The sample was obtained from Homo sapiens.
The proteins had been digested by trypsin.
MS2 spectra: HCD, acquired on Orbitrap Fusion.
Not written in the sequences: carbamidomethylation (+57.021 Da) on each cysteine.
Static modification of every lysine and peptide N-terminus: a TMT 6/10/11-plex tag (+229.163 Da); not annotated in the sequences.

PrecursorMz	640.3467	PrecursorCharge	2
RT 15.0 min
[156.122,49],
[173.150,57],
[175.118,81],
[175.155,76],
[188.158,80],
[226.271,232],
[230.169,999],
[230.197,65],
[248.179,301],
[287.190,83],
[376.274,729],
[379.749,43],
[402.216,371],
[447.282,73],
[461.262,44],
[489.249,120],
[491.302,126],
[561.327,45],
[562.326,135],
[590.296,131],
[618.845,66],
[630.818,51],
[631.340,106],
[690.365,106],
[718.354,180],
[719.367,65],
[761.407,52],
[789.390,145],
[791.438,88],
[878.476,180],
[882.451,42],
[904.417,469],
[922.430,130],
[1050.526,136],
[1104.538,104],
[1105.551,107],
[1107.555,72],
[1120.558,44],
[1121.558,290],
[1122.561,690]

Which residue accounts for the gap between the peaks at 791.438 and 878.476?
The peaks are 87.038 apart, matching serine (S) with residue mass 87.032.

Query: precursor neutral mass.
1278.679 Da, calculated as (m/z − 1.00728) × 2.

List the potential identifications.
GDSTQADK
Estimated confidence: 99%

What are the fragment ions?
376.274 y1
491.302 y2
791.438 y5
878.476 y6
287.190 b1
402.216 b2
489.249 b3
590.296 b4
718.354 b5
789.390 b6
904.417 b7
631.340 precursor-H2O²⁺
230.169 whole tag

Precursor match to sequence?
m/z calculated: 640.3483. Resulting error: -2.6 ppm.